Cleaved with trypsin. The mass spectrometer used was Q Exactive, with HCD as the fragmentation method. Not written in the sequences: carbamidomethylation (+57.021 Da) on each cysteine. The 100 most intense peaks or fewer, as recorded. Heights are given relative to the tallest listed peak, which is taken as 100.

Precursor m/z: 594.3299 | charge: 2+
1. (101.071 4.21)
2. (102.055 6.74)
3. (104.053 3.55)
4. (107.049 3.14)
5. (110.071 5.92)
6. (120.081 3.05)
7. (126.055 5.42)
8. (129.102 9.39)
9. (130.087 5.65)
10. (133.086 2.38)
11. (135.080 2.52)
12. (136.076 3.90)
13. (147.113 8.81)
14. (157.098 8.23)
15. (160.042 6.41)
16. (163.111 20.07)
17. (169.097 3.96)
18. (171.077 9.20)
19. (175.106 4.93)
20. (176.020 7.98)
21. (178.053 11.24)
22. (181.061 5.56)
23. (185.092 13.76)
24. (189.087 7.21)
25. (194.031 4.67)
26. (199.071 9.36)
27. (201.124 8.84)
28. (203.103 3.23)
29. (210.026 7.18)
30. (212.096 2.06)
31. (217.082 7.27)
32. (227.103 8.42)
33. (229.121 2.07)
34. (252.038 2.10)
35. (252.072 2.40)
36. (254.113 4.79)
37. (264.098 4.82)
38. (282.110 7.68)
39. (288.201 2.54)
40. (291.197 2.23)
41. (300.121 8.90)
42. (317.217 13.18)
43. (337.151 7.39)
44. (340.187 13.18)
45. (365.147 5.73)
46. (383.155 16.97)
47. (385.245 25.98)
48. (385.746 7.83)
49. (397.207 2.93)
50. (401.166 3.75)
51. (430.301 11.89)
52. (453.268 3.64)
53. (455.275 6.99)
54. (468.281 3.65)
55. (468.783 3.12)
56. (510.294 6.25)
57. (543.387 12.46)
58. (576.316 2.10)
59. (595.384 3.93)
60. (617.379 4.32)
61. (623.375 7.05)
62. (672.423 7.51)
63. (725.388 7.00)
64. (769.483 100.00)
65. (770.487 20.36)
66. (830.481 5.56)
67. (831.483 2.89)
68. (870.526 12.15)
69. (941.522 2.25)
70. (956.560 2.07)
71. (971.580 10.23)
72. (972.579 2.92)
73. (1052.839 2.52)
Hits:
#1 ESTTPELLGLK	99%
Mods: none; Chemical formula: C52H90N12O19; Monoisotopic mass: 1186.6445 Da; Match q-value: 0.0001; Residues whose order the peaks leave open: E1-S2, G9-L10
Peak assignments:
102.055 → a1
129.102 → y1-H2O
130.087 → y1-NH3
147.113 → y1
175.106 → int. TT-CO
185.092 → int. TT-H2O
189.087 → a2
199.071 → b2-H2O
203.103 → int. TT
217.082 → b2
227.103 → int. PE
300.121 → b3-H2O
317.217 → y3
340.187 → int. PEL
385.245 → y7²⁺
385.746 → y7²⁺ 13C
401.166 → b4-H2O
430.301 → y4
453.268 → int. PELL
510.294 → int. PELLG
543.387 → y5
623.375 → int. PELLGL
672.423 → y6
769.483 → y7
770.487 → y7 13C
870.526 → y8
971.580 → y9
972.579 → y9 13C